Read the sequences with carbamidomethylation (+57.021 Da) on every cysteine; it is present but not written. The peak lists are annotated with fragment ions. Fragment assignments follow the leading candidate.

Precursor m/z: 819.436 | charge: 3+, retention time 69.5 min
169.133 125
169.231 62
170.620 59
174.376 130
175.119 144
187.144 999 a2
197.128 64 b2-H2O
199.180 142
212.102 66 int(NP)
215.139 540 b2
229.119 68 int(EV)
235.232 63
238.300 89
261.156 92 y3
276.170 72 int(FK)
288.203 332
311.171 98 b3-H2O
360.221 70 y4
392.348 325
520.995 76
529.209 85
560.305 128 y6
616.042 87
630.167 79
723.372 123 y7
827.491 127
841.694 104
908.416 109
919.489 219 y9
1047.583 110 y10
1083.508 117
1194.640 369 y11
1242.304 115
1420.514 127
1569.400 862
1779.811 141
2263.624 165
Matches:
1) TLNPVFNETFVFKVPYAEVGGK: 0.90
Modified residues: none
Calculated monoisotopic mass: 2455.2787 Da
Intensity explained: 45%
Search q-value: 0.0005
Precursor neutral mass: 2455.286 Da
Order not fixed by the main ion series: T1-L2, N3-V11, V14-P15, A17-E18, G20-K22

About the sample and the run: The biological source of the sample is Schistosoma mansoni. Sample conditions: material: esophageal fragment; time: adult, 45 days after mouse infection. Protein cleavage by trypsin.